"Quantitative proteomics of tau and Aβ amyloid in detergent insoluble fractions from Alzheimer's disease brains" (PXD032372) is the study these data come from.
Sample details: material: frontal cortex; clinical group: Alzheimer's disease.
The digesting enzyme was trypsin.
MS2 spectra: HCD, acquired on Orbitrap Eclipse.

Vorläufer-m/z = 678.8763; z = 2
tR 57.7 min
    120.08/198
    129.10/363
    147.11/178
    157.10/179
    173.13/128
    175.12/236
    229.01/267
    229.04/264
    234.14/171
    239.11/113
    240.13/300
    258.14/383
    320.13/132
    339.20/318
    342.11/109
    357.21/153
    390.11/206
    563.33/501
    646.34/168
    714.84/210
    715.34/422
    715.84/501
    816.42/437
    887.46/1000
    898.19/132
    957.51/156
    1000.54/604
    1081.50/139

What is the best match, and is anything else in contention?
#1 GVTVIASTNPELR (99%)

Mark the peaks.
| m/z | ion |
|---|---|
| 129.10 | a2 |
| 157.10 | b2 |
| 175.12 | y1 |
| 240.13 | b3-H2O |
| 258.14 | b3 |
| 339.20 | b4-H2O |
| 357.21 | b4 |
| 816.42 | y7 |
| 887.46 | y8 |
| 1000.54 | y9 |

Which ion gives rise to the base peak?
mz=887.46; ion=y8; description=the last 8 residues (ASTNPELR), charge 1+